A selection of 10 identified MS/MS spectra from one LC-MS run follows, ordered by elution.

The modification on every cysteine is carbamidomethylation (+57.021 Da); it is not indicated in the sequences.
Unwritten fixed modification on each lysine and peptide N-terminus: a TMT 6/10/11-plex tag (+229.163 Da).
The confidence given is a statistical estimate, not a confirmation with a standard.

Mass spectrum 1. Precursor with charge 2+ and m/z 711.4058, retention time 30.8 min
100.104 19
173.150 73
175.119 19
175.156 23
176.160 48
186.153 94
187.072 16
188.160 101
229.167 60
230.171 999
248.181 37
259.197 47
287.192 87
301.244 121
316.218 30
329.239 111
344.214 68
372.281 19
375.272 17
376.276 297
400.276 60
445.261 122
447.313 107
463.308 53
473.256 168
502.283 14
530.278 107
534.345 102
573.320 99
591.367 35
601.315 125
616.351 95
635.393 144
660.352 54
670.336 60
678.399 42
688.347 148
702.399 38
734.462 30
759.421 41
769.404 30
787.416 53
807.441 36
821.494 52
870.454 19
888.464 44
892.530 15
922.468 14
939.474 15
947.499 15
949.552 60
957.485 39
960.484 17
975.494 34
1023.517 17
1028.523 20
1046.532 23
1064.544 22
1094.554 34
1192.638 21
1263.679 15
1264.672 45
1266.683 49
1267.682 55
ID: GGEGASVTSAK
Match confidence: almost certain
Cleavages seen: 10 of 10
Explained peaks: 187.072 = int. GE; 230.171 = intact tag; 259.197 = a1; 287.192 = b1; 316.218 = a2; 344.214 = b2; 376.276 = y1; 445.261 = a3; 447.313 = y2; 473.256 = b3; 502.283 = a4; 530.278 = b4; 534.345 = y3; 573.320 = a5; 601.315 = b5; 635.393 = y4; 660.352 = a6; 670.336 = b6-H2O; 688.347 = b6; 702.399 = precursor-H2O²⁺; 734.462 = y5; 759.421 = a7; 769.404 = b7-H2O; 787.416 = b7; 821.494 = y6; 870.454 = b8-H2O; 888.464 = b8; 892.530 = y7; 947.499 = a9; 949.552 = y8; 957.485 = b9-H2O; 975.494 = b9; 1028.523 = b10-H2O; 1046.532 = b10
Further peaks fit a co-eluting peptide: VATDESGASK, charge 2, m/z 711.90; its peaks: 400.276 = b2; 463.308 = y2; 591.367 = y4; 616.351 = b4; 678.399 = y5; 807.441 = y6; 922.468 = y7; 960.484 = b8; 1023.517 = y8; 1094.554 = y9

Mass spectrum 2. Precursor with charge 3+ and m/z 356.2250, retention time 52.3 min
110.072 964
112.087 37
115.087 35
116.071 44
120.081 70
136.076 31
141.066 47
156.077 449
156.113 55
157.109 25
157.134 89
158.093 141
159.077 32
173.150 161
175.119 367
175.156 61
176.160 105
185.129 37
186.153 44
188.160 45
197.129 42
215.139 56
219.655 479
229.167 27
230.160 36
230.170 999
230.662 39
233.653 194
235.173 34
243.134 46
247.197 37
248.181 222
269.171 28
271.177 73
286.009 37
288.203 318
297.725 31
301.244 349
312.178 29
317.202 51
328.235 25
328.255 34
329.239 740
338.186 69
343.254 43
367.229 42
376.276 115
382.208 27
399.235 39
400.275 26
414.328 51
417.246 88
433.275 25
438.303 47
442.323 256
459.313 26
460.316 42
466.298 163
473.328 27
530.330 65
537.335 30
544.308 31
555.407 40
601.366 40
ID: VHALELR
Match confidence: almost certain
Cleavages seen: 6 of 6
Explained peaks: 110.072 = imm(H); 112.087 = imm(R-NH3); 157.109 = y1-H2O; 157.134 = int. AL-CO; 158.093 = y1-NH3; 175.119 = y1; 185.129 = int. AL; 215.139 = int. LE-CO; 230.170 = intact tag; 233.653 = b2²⁺; 243.134 = int. LE; 269.171 = b3²⁺; 271.177 = y2-NH3; 288.203 = y2; 301.244 = a1; 329.239 = b1; 399.235 = y3-H2O; 417.246 = y3; 438.303 = a2; 466.298 = b2; 530.330 = y4; 537.335 = b3; 601.366 = y5

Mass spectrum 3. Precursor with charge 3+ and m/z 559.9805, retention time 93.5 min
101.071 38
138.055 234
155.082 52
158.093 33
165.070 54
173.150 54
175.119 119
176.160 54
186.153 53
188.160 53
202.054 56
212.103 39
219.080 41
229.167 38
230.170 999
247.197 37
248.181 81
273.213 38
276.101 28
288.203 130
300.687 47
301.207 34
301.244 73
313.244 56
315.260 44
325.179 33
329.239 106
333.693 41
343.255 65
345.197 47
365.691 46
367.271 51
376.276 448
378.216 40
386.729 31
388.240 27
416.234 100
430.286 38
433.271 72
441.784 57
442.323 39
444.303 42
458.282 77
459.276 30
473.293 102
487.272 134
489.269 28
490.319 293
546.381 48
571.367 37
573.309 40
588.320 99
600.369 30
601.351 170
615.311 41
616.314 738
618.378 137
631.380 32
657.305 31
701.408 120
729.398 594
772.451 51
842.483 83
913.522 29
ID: GEAELLAM(ox)QNK
Match confidence: almost certain
Cleavages seen: 9 of 10
Explained peaks: 101.071 = imm(Q); 219.080 = int. AM(ox); 230.170 = intact tag; 276.101 = int. M(ox)Q; 376.276 = y1; 388.240 = a2; 416.234 = b2; 459.276 = a3; 473.293 = y2-NH3; 487.272 = b3; 490.319 = y2; 588.320 = a4; 600.369 = y3-H2O; 601.351 = y3-NH3; 616.314 = b4; 618.378 = y3; 701.408 = a5; 729.398 = b5; 772.451 = y5-CH4SO; 842.483 = b6; 913.522 = b7

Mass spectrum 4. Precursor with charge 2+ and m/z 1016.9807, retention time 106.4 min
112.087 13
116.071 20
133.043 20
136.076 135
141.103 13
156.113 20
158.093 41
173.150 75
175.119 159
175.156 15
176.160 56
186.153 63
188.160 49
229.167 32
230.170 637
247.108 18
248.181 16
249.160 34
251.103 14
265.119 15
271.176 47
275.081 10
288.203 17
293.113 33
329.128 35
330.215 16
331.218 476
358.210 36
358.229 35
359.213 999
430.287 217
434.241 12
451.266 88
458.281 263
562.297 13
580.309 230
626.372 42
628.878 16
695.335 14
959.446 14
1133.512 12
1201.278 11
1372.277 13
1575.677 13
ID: EVPACNSSYTDEYIR
Match confidence: almost certain
Cleavages seen: 10 of 14
Explained peaks: 112.087 = imm(R-NH3); 133.043 = imm(C(cam)); 136.076 = imm(Y); 158.093 = y1-NH3; 175.119 = y1; 230.170 = intact tag; 247.108 = int. YT-H2O; 251.103 = int. SY; 265.119 = int. YT; 271.176 = y2-NH3; 275.081 = int. CN; 288.203 = y2; 293.113 = int. EY; 329.128 = int. PAC; 331.218 = a1; 359.213 = b1; 430.287 = a2; 434.241 = y3-NH3; 451.266 = y3; 458.281 = b2; 562.297 = y4-H2O; 580.309 = y4; 626.372 = b4; 695.335 = y5; 959.446 = y7; 1133.512 = y9; 1575.677 = y13

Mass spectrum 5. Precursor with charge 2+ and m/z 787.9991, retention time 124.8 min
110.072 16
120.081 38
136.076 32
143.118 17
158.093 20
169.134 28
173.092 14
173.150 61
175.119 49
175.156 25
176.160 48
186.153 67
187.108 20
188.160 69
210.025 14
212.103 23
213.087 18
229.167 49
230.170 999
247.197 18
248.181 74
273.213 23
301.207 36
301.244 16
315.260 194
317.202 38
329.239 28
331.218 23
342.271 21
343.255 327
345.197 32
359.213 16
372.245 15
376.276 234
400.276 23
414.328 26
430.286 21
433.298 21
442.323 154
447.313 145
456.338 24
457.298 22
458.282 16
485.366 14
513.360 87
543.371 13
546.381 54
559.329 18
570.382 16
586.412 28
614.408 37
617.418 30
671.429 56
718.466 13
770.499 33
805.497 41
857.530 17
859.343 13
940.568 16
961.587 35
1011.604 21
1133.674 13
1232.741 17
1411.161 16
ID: IVATGVSTAVAK
Match confidence: almost certain
Cleavages seen: 11 of 11; Protein: Uncharacterized protein (EMIHUDRAFT_311445, R1FZB5)
Explained peaks: 173.092 = int. AT; 187.108 = int. VS; 230.170 = intact tag; 315.260 = a1; 343.255 = b1; 376.276 = y1; 414.328 = a2; 430.286 = y2-NH3; 442.323 = b2; 447.313 = y2; 485.366 = a3; 513.360 = b3; 546.381 = y3; 586.412 = a4; 614.408 = b4; 617.418 = y4; 671.429 = b5; 718.466 = y5; 770.499 = b6; 805.497 = y6; 857.530 = b7; 940.568 = b8-H2O; 961.587 = y8; 1011.604 = b9-H2O; 1133.674 = y10; 1232.741 = y11

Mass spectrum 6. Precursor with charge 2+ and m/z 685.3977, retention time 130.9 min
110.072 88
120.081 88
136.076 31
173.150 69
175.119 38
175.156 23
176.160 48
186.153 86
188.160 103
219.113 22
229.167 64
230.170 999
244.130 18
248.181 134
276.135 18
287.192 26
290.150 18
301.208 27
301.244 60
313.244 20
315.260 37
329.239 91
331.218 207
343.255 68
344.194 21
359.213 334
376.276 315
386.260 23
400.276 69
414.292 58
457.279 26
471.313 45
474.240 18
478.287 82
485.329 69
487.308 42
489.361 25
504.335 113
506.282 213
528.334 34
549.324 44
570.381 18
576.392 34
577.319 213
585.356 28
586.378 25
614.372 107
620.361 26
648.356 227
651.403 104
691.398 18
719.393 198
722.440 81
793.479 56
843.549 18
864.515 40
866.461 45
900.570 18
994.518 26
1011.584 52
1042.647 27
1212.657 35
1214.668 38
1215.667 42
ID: EFAAAFQK
Match confidence: almost certain
Cleavages seen: 7 of 7
Explained peaks: 120.081 = imm(F); 219.113 = int. FA; 230.170 = intact tag; 276.135 = int. FQ; 290.150 = int. FAA; 331.218 = a1; 359.213 = b1; 376.276 = y1; 478.287 = a2; 487.308 = y2-NH3; 504.335 = y2; 506.282 = b2; 549.324 = a3; 577.319 = b3; 620.361 = a4; 648.356 = b4; 651.403 = y3; 691.398 = a5; 719.393 = b5; 722.440 = y4; 793.479 = y5; 864.515 = y6; 866.461 = b6; 994.518 = b7; 1011.584 = y7
Further peaks fit a co-eluting peptide: VAAGGPLSLK, charge 2, m/z 685.94; its peaks: 400.276 = b2; 471.313 = b3; 489.361 = y2; 528.334 = b4; 576.392 = y3; 585.356 = b5; 843.549 = y6; 900.570 = y7; 1042.647 = y9

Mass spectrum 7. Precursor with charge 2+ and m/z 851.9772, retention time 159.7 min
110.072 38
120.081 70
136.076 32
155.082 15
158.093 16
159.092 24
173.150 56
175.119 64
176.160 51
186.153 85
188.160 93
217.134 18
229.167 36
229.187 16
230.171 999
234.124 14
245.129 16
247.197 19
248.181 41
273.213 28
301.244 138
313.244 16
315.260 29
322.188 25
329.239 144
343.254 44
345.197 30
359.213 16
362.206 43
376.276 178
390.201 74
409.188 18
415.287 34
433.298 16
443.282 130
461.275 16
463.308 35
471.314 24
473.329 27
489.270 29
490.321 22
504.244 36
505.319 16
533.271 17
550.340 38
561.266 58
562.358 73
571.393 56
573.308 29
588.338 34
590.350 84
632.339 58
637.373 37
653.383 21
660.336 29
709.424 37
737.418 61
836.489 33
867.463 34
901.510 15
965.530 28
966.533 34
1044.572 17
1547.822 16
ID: VNFFVETSSSK
Match confidence: almost certain
Cleavages seen: 10 of 10; Protein: DNA-directed RNA polymerase subunit alpha (rpoA, Q4G347)
Explained peaks: 120.081 = imm(F); 230.171 = intact tag; 301.244 = a1; 329.239 = b1; 376.276 = y1; 409.188 = int. NFF; 415.287 = a2; 443.282 = b2; 463.308 = y2; 550.340 = y3; 562.358 = a3; 590.350 = b3; 637.373 = y4; 709.424 = a4; 737.418 = b4; 836.489 = b5; 867.463 = y6; 965.530 = b6; 966.533 = y7

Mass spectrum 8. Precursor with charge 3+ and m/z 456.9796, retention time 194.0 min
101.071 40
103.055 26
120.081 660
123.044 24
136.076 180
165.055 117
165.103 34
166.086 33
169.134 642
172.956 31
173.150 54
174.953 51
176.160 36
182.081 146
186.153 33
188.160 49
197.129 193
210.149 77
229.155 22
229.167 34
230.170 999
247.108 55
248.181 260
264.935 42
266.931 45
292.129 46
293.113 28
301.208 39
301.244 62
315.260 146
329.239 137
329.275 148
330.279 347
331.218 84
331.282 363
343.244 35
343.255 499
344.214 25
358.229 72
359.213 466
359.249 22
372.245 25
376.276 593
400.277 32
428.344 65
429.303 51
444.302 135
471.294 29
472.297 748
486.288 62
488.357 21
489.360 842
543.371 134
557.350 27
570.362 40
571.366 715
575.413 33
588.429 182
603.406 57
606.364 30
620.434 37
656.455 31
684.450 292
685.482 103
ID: ELVLPVLK
Match confidence: almost certain
Cleavages seen: 7 of 7
Explained peaks: 169.134 = int. PV-CO; 197.129 = int. PV; 230.170 = intact tag; 331.218 = a1; 343.244 = y4²⁺; 359.213 = b1; 359.249 = y1-NH3; 376.276 = y1; 444.302 = a2; 472.297 = b2; 489.360 = y2; 543.371 = a3; 571.366 = b3; 588.429 = y3; 656.455 = a4; 684.450 = b4; 685.482 = y4

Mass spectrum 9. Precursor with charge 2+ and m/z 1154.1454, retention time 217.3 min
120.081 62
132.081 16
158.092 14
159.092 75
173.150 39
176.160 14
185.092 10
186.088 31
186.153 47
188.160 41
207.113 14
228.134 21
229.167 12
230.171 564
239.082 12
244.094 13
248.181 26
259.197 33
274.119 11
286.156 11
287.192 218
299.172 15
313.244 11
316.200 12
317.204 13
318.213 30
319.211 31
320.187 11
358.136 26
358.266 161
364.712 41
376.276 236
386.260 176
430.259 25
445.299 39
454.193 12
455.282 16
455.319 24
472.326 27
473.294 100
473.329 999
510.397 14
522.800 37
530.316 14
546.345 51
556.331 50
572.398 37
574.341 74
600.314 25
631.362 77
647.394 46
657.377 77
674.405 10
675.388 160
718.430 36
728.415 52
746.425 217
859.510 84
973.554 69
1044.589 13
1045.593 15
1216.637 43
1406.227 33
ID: GVSTTALNAGDVWSFVPK
Match confidence: almost certain
Cleavages seen: 13 of 17
Explained peaks: 120.081 = imm(F); 158.092 = int. NA-CO; 159.092 = imm(W); 186.088 = int. NA; 228.134 = int. LN; 230.171 = intact tag; 244.094 = int. AGD; 259.197 = a1; 274.119 = int. WS; 286.156 = int. VW; 287.192 = b1; 299.172 = int. ALN; 358.136 = int. NAGD; 358.266 = a2; 376.276 = y1; 386.260 = b2; 445.299 = a3; 455.282 = b3-H2O; 455.319 = y2-H2O; 473.294 = b3; 473.329 = y2; 546.345 = a4; 556.331 = b4-H2O; 572.398 = y3; 574.341 = b4; 647.394 = a5; 657.377 = b5-H2O; 675.388 = b5; 718.430 = a6; 728.415 = b6-H2O; 746.425 = b6; 859.510 = b7; 973.554 = b8; 1044.589 = b9; 1045.593 = b9 13C; 1216.637 = b11

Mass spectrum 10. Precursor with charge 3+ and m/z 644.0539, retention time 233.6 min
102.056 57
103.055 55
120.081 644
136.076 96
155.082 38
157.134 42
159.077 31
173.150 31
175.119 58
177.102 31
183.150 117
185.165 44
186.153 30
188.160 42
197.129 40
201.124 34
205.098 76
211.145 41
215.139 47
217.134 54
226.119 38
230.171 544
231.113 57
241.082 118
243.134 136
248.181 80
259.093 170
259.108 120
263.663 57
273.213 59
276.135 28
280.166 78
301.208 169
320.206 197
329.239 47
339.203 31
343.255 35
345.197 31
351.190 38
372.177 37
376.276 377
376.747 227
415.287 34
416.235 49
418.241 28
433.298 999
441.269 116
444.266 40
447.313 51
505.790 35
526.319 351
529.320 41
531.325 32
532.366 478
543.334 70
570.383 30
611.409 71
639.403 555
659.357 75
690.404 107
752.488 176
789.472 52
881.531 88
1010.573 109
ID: APQLLEEFGAIVGK
Match confidence: almost certain
Cleavages seen: 9 of 13; Protein: ABM domain-containing protein (EMIHUDRAFT_439420, R1E053)
Explained peaks: 102.056 = imm(E); 120.081 = imm(F); 177.102 = int. FG-CO; 205.098 = int. FG; 215.139 = int. LE-CO; 226.119 = int. PQ; 230.171 = intact tag; 241.082 = int. EE-H2O; 243.134 = int. LE; 259.093 = int. EE; 273.213 = a1; 276.135 = int. FGA; 301.208 = b1; 339.203 = int. PQL; 372.177 = int. LEE; 376.276 = y1; 415.287 = y2-H2O; 433.298 = y2; 526.319 = b3; 532.366 = y3; 611.409 = a4; 639.403 = b4; 752.488 = b5; 881.531 = b6; 1010.573 = b7

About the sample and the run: Sample species: Emiliania huxleyi. Protease: trypsin. Instrument = Q Exactive HF; fragmentation = HCD.